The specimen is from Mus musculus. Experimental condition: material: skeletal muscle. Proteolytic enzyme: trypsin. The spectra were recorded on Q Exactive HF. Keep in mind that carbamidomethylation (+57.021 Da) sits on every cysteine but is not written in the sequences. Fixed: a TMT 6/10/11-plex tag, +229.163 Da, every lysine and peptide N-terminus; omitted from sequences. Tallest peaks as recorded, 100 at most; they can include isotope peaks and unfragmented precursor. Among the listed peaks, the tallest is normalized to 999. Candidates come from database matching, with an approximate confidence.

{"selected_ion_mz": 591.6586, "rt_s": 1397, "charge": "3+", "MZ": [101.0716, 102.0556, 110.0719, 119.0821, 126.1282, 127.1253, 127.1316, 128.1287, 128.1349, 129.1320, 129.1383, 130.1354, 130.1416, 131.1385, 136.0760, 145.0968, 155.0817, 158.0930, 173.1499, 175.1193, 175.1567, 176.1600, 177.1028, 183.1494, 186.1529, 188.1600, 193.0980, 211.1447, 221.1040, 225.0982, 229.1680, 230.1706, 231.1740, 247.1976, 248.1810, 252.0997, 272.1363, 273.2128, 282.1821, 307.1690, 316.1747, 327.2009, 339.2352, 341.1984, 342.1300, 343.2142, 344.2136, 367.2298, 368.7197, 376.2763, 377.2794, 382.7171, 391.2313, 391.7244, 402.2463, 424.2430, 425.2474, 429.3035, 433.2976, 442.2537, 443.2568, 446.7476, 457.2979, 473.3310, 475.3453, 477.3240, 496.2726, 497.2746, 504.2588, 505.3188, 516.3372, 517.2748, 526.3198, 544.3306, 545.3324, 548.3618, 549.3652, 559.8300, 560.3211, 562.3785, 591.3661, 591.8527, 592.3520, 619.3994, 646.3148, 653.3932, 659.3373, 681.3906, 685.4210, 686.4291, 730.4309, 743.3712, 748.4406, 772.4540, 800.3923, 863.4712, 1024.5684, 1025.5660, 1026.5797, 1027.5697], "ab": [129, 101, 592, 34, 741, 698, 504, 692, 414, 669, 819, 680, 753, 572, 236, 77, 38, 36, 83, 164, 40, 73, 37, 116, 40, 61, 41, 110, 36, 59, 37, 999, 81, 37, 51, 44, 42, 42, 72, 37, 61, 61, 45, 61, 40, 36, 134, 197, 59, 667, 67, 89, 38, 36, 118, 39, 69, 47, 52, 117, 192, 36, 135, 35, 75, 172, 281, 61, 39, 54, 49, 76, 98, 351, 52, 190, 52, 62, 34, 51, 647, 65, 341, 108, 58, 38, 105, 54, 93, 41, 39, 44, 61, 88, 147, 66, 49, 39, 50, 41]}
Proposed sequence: NLSHTQDEGSVK - 99%
Modifications: only the fixed ones; Elemental formula: C69[13C]8H127N19[15N]2O26; Theoretical neutral mass: 1771.9470 Da; Mass error: +3.9 ppm; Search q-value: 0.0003
Identified fragments: 376.2763 is y1 | 475.3453 is y2 | 562.3785 is y3 | 619.3994 is y4 | 748.4406 is y5 | 863.4712 is y6 | 496.2726 is y7^2 | 344.2136 is b1 | 457.2979 is b2 | 544.3306 is b3 | 681.3906 is b4 | 341.1984 is b4^2 | 391.7244 is b5^2 | 730.4309 is y5-H2O | 526.3198 is b3-H2O | 382.7171 is b5-H2O^2 | 446.7476 is b6-H2O^2 | 504.2588 is b7-H2O^2 | 429.3035 is a2 | 516.3372 is a3 | 653.3932 is a4 | 101.0716 is Q immonium | 102.0556 is E immonium | 110.0719 is H immonium | 230.1706 is cleaved tag | 126.1282 is tag reporter | 127.1253 is tag reporter | 127.1316 is tag reporter | 128.1287 is tag reporter | 128.1349 is tag reporter | 129.1320 is tag reporter | 129.1383 is tag reporter | 130.1354 is tag reporter | 130.1416 is tag reporter | 131.1385 is tag reporter | 231.1740 is cleaved tag iso1 | 377.2794 is y1 iso1 | 545.3324 is b3 iso1